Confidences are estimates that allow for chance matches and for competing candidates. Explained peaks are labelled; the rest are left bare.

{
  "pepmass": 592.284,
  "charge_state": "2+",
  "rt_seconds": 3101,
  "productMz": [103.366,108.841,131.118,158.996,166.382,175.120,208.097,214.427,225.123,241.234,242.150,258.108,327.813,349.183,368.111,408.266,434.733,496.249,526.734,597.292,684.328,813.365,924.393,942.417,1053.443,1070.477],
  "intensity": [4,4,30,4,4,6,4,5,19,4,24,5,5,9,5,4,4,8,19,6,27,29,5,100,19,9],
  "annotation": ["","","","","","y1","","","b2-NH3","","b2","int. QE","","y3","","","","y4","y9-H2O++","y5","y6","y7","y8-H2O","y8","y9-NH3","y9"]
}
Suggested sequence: IQEESTFSSR - 99%
Modified residues: none; Elemental formula: C49H78N14O20; Precursor neutral mass: 1182.553 Da; Order not shown by the fragments: none

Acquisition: Derived from Homo sapiens. Fragment ions were generated by HCD.